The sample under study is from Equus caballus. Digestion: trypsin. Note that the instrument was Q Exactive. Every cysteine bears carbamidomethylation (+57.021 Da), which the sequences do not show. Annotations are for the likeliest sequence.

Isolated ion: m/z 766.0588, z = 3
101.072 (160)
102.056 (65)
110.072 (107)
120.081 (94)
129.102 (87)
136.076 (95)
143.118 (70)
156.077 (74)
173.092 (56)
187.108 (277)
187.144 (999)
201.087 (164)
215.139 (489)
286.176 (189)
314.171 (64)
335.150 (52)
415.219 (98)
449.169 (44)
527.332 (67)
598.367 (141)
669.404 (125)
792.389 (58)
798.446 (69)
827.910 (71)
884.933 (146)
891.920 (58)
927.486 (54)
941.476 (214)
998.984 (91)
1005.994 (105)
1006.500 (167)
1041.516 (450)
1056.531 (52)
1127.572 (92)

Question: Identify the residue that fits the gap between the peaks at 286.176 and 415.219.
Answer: The distance between the peaks is 129.043, which fits the residue mass of glutamate (E), 129.043.

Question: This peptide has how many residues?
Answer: Its length is 22 residues.

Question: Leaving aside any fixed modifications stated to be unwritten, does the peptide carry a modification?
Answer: The answer is no.

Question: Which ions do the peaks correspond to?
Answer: y2 = 187.108 | y5 = 527.332 | y6 = 598.367 | y7 = 669.404 | y8 = 798.446 | y9 = 927.486 | y10 = 1056.531 | y11 = 1127.572 | y15(2+) = 792.389 | y16(2+) = 827.910 | y17(2+) = 884.933 | y18(2+) = 941.476 | y19(2+) = 1005.994 | y20(2+) = 1041.516 | b2 = 215.139 | b3 = 286.176 | b4 = 415.219 | b19(2+) = 998.984 | a2 = 187.144 | int. AE-CO = 173.092 | int. AE = 201.087 | int. LAE = 314.171 | immonium E = 102.056 | y19(2+) iso1 = 1006.500

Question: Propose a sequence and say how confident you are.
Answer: TLAEINANRADAEEEAAARIPA
Assignment confidence: 0.99

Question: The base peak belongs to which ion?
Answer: The ion a2 gives the peak at m/z 187.144; it corresponds to the first 2 residues (TL), charge 1+, minus CO.

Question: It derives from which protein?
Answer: Cytoplasmic dynein 1 intermediate chain 2 (DYNC1I2, F6WDD0), residues 629 to 650 (not unique: other genes encoding it, 1).

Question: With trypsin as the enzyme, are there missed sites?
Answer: 2; cleavage was missed after R9 and R19.